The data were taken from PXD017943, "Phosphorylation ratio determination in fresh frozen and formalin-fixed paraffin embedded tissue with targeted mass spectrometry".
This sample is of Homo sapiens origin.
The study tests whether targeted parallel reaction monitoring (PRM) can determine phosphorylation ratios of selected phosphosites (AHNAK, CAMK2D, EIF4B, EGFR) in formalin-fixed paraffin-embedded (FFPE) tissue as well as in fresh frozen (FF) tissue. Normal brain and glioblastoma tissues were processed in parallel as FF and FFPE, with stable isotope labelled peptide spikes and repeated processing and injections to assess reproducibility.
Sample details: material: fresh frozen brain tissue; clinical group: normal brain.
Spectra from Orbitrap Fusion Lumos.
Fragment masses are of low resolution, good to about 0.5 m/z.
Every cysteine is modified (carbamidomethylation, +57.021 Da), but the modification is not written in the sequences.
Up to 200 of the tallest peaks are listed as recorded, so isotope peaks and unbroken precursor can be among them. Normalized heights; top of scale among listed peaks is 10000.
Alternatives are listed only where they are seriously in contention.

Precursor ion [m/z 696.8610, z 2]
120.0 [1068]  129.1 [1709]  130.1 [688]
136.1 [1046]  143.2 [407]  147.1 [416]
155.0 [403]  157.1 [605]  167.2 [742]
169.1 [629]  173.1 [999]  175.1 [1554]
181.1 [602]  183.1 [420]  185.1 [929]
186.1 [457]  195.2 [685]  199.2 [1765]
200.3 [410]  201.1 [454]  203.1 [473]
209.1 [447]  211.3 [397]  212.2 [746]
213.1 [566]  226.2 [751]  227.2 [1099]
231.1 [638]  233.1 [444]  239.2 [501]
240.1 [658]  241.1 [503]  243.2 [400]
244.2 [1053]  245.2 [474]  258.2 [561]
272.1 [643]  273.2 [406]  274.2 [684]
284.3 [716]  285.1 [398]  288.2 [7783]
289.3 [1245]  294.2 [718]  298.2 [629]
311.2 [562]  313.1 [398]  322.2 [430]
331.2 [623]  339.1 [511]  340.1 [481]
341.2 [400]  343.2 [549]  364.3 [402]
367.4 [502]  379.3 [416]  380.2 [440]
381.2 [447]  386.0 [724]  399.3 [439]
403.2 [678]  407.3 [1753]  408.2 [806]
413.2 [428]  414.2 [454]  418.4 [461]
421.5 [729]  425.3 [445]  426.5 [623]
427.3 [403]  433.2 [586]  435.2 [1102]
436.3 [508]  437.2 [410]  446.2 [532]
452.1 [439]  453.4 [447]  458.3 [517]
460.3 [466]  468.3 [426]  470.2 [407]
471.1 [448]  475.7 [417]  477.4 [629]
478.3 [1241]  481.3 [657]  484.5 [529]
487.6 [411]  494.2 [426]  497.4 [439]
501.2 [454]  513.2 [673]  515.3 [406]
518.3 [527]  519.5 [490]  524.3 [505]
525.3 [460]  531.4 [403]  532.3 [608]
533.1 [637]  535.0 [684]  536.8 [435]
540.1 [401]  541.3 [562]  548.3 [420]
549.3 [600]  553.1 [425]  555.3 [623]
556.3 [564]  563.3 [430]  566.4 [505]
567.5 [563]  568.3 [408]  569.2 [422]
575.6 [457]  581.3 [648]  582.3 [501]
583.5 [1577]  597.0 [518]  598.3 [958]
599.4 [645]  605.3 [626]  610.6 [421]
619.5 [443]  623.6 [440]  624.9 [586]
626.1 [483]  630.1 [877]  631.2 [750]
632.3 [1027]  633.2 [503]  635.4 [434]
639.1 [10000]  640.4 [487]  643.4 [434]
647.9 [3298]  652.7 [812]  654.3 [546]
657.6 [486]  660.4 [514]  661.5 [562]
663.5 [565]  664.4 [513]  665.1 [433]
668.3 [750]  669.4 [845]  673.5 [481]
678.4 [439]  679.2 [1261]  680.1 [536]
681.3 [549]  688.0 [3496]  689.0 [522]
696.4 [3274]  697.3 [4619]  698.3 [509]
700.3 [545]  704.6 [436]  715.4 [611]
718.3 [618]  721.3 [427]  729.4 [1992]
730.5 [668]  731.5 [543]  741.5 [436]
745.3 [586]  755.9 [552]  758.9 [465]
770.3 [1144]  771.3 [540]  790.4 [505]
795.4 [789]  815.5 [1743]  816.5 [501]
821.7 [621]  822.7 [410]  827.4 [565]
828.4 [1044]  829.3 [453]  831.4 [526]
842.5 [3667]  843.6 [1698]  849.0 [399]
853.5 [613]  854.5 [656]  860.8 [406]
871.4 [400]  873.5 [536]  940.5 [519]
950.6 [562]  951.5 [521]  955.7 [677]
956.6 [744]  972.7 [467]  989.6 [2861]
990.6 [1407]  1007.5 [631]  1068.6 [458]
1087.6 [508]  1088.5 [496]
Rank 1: EPLIIS(+79.97)KEDIR
Estimated probability: 0.50
Alternatives: EPLILS(+79.97)KEDIR - 0.50
These differ only by I and L, which have the same mass.
Ion assignments (best match):
ion	m/z
y1+	175.1
a2+	199.2
b2+	227.2
y2+	288.2
y3+	403.2
b4-H2O+	435.2
b4+	453.4
y8-H3PO4++	478.3
y4+	532.3
b5+	566.4
y10-H3PO4++	583.5
y10++	632.3
b6-H3PO4+	635.4
parent-H3PO4++	647.9
parent-H2O++	688.0
y6-H3PO4+	729.4
y6-H3PO4+ isotope	730.5
y6+	827.4
y7-H3PO4+	842.5
y7-H3PO4+ isotope	843.6
y8-H3PO4+	955.7
b9-H3PO4+	1007.5
y9-H3PO4+	1068.6